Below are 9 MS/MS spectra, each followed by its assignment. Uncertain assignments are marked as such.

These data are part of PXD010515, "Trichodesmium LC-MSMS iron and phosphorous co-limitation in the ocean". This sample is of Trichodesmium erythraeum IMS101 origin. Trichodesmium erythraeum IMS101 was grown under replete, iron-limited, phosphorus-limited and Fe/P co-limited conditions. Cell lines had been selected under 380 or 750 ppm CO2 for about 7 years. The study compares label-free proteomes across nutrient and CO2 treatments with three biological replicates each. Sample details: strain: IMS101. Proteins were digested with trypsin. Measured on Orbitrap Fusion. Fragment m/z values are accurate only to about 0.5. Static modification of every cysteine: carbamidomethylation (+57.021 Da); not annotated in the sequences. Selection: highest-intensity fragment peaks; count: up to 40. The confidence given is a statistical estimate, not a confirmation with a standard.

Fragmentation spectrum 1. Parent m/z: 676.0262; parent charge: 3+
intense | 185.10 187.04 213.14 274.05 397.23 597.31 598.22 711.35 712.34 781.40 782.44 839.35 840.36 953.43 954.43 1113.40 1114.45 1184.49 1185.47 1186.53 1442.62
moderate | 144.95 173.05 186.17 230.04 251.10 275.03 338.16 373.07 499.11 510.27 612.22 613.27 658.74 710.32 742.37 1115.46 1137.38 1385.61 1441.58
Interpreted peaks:
185.10,a2
213.14,b2
397.23,y3
510.27,y4
597.31,y5
658.74,b14^2+
710.32,y6
711.35,b8-H2O
781.40,y7
953.43,y9
954.43,y9 iso1
1113.40,y10
1184.49,y11
1441.58,y14
ID: IVSGEVGSIACGDALSLHLK
Certainty: very high
Also possible: nothing close
Mods: only the fixed ones
Backbone bonds with an ion: 10 of 19
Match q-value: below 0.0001
Observed mass: 2025.057 Da
Order taken from the database: I1-V2, S3-V6, G7-I9, G12-D13, H18-K20

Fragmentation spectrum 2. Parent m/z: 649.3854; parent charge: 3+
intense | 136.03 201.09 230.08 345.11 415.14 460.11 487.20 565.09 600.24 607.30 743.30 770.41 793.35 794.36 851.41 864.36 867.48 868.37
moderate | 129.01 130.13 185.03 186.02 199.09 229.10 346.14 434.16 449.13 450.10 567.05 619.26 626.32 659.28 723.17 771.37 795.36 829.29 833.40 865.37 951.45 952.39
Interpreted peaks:
434.16,y8^2+
487.20,y4
600.24,y5
626.32,y12^2+
770.41,y7
771.37,y7 iso1
794.36,b8
795.36,b8 iso1
833.40,b9-H2O
851.41,b9
867.48,y8
868.37,y8 iso1
ID: KPAELVGVGVEPGLIAQIR
Certainty: high
Also possible: nothing close
Mods: none
Backbone bonds with an ion: 7 of 18
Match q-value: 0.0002
Protein's organism: Trichodesmium erythraeum
Observed mass: 1945.134 Da
Order taken from the database: K1-G7, V10-E11, G13-L14, A16-R19

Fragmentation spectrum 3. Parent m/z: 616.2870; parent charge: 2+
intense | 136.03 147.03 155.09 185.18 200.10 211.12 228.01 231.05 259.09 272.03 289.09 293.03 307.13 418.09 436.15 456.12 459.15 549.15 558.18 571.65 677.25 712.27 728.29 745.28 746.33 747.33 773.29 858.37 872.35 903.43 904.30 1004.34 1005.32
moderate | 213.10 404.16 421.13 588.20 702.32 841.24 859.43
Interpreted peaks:
136.03,Y immonium
147.03,y1
200.10,a2
228.01,b2
289.09,y2-H2O
307.13,y2
421.13,y6^2+
436.15,y3
549.15,y4
712.27,y5
841.24,y6
1004.34,y7
1005.32,y7 iso1
ID: VQYEYIECK
Certainty: very high
Also possible: nothing close
Mods: only the fixed ones
Backbone bonds with an ion: 7 of 8
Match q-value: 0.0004
Protein's organism: Trichodesmium erythraeum
Observed mass: 1230.559 Da
Order taken from the database: V1-Q2

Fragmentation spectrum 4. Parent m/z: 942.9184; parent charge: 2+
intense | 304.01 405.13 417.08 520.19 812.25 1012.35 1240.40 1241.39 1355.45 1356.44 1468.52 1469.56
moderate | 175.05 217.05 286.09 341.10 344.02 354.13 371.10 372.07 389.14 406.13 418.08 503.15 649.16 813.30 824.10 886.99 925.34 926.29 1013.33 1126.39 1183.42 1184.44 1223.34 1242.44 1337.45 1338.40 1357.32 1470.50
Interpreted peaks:
175.05,y1
286.09,y2-H2O or b3-H2O
304.01,y2 or b3
389.14,a4
405.13,y3
406.13,y3 iso1
417.08,b4
418.08,b4 iso1
503.15,y4-NH3
520.19,y4
649.16,y5
812.25,y6
813.30,y6 iso1
925.34,y7
926.29,y7 iso1
1012.35,y8
1013.33,y8 iso1
1126.39,y9
1183.42,y10
1184.44,y10 iso1
1223.34,y11-NH3
1240.40,y11
1241.39,y11 iso1
1337.45,y12-H2O
1338.40,y12-NH3
1355.45,y12
1356.44,y12 iso1
1468.52,y13
1469.56,y13 iso1
ID: GDMIIDGGNSLYEDTER
Certainty: very high
Also possible: nothing close
Mods: none
Backbone bonds with an ion: 12 of 16
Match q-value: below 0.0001
Protein's organism: Trichodesmium erythraeum
Observed mass: 1883.822 Da
Order taken from the database: G1-I4, T15-E16

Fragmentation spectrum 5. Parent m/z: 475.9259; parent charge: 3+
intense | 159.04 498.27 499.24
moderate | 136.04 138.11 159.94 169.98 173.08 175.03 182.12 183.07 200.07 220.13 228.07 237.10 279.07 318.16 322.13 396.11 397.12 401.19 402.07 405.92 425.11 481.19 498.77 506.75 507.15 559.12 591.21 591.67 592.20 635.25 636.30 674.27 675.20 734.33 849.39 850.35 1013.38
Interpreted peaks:
136.04,Y immonium
159.04,W immonium
175.03,y1
200.07,a2
228.07,b2
318.16,y5^2+
397.12,b3-NH3
401.19,y3
425.11,y7^2+
481.19,y4-NH3
498.27,y4
506.75,y8^2+
559.12,b4-H2O
635.25,y5
674.27,b5-H2O
734.33,y6
849.39,y7
ID: QVWYDVHPLIR
Certainty: very high
Also possible: nothing close
Mods: none
Backbone bonds with an ion: 8 of 10
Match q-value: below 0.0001
Protein's organism: Trichodesmium erythraeum
Observed mass: 1424.756 Da
Order taken from the database: Q1-V2

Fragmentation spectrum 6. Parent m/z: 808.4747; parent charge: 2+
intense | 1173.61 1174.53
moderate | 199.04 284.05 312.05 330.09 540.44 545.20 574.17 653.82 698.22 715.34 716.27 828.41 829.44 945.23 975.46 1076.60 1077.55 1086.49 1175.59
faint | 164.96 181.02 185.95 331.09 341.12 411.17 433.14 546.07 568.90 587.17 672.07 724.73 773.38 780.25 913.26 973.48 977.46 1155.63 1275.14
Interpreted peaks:
199.04,b2-H2O
312.05,b3-H2O
330.09,b3
545.20,y5
587.17,y11^2+
715.34,y7
828.41,y8
829.44,y8 iso1
975.46,y9
1076.60,y10
1077.55,y10 iso1
1155.63,y11-H2O
1173.61,y11
1174.53,y11 iso1
ID: ESLIPTFIGLGSILR
Certainty: very high
Also possible: nothing close
Mods: none
Backbone bonds with an ion: 7 of 14
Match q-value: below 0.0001
Protein's organism: Trichodesmium erythraeum
Observed mass: 1614.935 Da
Order taken from the database: E1-L3, G9-L10, G11-R15

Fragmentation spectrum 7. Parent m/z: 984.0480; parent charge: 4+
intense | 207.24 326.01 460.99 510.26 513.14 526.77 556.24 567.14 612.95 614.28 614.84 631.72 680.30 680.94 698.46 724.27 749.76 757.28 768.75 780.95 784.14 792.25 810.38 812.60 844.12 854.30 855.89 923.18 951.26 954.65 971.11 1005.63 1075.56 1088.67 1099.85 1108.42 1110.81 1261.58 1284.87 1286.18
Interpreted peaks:
556.24,y6
612.95,y7
854.30,y9
1286.18,b25^2+
ID: LQPQDLLLPAANVNQIAAVETVLASPDLALIQGPPGTGK
Certainty: low
Also possible: nothing close
Observed mass: 3932.163 Da

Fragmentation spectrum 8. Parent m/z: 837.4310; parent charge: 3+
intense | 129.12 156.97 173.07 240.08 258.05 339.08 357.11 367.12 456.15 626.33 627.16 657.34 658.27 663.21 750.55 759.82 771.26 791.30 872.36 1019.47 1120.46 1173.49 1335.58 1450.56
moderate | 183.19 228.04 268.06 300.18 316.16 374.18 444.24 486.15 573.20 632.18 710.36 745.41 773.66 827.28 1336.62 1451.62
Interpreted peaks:
129.12,a2 or y1-H2O
156.97,b2
240.08,b3-H2O
258.05,b3
339.08,b4-H2O
357.11,b4
374.18,y3
444.24,b5
573.20,b6-H2O
632.18,b13^2+
657.34,y6
658.27,y6 iso1
771.26,y7
872.36,y8
1019.47,y9
1120.46,y10
1173.49,b23-H2O^2+
1335.58,y12
1336.62,y12 iso1
1450.56,y13
1451.62,y13 iso1
ID: GVTVSFLGGELDSQTFTNPADVKK
Certainty: very high
Also possible: nothing close
Mods: none
Backbone bonds with an ion: 13 of 23
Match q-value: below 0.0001
Protein's organism: Trichodesmium erythraeum
Observed mass: 2509.271 Da
Order taken from the database: G1-V2, F6-L11, P19-D21, V22-K24

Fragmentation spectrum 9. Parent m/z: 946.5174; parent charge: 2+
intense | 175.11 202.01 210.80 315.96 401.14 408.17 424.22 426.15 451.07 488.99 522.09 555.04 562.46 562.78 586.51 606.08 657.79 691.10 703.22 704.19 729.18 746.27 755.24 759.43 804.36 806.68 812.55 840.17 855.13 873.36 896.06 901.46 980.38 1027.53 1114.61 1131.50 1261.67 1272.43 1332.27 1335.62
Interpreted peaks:
175.11,y1 or b2
401.14,b4-H2O
703.22,y6
1114.61,y10
1261.67,y11
ID: SSFPIVFLGLQDVLSNR
Certainty: high
Also possible: nothing close
Mods: none
Backbone bonds with an ion: 3 of 16
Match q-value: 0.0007
Protein's organism: Trichodesmium erythraeum
Observed mass: 1891.020 Da
Order taken from the database: S1-V6, L8-Q11, D12-R17